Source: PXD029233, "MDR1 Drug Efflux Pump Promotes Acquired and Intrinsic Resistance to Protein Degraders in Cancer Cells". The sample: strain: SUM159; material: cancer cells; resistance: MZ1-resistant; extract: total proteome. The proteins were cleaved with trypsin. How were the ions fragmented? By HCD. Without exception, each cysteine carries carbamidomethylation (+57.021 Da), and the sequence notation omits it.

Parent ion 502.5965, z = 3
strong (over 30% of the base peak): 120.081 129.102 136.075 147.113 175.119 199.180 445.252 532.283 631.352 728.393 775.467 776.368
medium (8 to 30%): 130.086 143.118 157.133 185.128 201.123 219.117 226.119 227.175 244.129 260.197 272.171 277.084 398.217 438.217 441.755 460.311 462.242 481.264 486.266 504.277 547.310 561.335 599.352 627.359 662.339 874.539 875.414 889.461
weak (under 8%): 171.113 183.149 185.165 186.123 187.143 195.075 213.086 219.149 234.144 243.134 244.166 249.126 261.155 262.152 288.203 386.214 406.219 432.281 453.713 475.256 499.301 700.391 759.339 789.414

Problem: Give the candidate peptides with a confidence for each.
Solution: LRSELEM[Oxidation]VSGNVR
Confidence: very strong, 99%

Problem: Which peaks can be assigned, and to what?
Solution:
mz,ion
175.119,y1
226.119,int. VSG-H2O
244.129,int. VSG
438.217,b7++
445.252,y4
481.264,parent-CH4SO+++
486.266,b4
532.283,y5
599.352,b5
631.352,y6
728.393,b6

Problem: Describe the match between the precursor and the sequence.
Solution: The m/z calculates to 502.5962, so the error is +0.6 ppm.

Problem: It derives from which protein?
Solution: Target of Myb1 membrane trafficking protein (TOM1, O60784), residues 220 to 232.